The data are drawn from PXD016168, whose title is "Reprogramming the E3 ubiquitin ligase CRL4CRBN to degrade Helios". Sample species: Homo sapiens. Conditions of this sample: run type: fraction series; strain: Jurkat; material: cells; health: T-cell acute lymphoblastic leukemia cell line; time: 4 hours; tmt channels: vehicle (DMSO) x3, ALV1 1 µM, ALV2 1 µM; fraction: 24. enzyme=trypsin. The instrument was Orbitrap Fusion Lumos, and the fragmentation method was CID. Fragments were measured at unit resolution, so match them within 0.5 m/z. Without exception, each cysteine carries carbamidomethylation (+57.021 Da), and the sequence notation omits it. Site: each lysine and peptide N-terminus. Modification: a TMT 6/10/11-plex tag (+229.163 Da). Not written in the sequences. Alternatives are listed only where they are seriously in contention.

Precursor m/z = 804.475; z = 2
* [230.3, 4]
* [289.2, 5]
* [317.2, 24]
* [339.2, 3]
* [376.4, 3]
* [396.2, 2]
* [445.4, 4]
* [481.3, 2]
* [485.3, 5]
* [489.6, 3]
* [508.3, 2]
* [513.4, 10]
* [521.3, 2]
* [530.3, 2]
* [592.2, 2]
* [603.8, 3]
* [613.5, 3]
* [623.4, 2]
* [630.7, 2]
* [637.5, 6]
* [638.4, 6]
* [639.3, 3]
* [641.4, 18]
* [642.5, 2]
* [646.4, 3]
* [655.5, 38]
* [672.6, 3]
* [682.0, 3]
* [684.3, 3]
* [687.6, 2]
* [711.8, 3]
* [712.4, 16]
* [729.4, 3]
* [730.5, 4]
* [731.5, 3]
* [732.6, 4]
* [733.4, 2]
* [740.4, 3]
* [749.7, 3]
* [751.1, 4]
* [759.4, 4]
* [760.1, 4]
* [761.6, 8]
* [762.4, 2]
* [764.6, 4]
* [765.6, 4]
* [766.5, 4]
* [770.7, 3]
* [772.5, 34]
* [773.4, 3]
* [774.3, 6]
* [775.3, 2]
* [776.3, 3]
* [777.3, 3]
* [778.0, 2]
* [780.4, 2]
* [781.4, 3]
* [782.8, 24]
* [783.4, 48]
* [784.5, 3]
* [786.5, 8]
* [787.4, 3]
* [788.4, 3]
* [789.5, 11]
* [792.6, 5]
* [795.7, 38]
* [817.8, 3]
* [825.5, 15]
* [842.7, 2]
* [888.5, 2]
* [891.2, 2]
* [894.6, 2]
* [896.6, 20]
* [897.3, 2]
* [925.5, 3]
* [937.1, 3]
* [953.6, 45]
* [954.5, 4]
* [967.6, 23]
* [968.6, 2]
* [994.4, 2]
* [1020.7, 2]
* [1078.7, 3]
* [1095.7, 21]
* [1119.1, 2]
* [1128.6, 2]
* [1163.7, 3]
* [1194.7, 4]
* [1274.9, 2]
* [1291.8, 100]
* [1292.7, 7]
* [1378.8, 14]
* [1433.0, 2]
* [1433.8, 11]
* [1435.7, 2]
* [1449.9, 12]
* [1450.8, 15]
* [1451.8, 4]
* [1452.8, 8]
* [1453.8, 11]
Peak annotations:
  445.4 y4
  655.5 y6
  783.4 y7
  896.6 y8
  967.6 y9
  1095.7 y10
  1194.7 y11
  1291.8 y12
  513.4 b3
  641.4 b4
  712.4 b5
  825.5 b6
  953.6 b7
  1163.7 b9
  1433.8 b12
  638.4 y6-NH3
  766.5 y7-NH3
  396.2 b2-H2O
  623.4 b4-H2O
  289.2 a1
  485.3 a3
  613.5 a4
  317.2 y3 or b1
  795.7 p-H2O^2
  639.3 y6-NH3+i
  642.5 b4+i
  784.5 y7+i
  954.5 b7+i
  968.6 y9+i
  1292.7 y12+i
Possible peptides:
#1 SPVQALQPLQAAR - 0.99
Elemental formula: C68[13C]4H123N20[15N]O20; Monoisotopic mass: 1606.9358 Da; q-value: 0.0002; Source protein: Homologous recombination OB-fold protein (HROB, Q8N3J3); Residues: 273-285; Stretches of unproven order: P8-L9, Q10-A12